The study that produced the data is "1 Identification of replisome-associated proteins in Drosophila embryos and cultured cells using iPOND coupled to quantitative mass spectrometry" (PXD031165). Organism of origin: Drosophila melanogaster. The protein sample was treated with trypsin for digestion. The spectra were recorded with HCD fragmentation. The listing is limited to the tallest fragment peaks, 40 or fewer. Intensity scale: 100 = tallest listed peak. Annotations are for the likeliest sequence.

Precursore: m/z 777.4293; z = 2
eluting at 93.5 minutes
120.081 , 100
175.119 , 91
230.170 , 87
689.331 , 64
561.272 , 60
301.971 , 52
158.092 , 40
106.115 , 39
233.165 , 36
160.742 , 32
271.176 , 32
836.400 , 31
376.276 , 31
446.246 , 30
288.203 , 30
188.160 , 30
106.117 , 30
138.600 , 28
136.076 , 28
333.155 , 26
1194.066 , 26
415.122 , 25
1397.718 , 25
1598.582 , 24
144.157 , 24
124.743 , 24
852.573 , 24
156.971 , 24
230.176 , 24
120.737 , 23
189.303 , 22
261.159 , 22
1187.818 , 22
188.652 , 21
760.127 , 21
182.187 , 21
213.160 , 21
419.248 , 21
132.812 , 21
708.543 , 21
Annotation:
* 175.119 = y1
* 288.203 = y2
* 446.246 = b2
* 561.272 = b3
* 689.331 = b4
* 836.400 = b5
* 158.092 = y1-NH3
* 271.176 = y2-NH3
* 120.081 = immonium F
* 230.170 = whole tag
Candidate: (tmt)-TDDQFLVAFLR 0.99
Modifications: a TMT 6/10/11-plex tag on the N-terminus; Formula: C69[13C]4H113N16[15N]O20; Monoisotopic mass: 1552.8452 Da; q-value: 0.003; Protein match: SD04017p (Dmel\CG1902, Q7K1M4); Location: 47-57; Order not shown by the fragments: T1-D2, L6-F9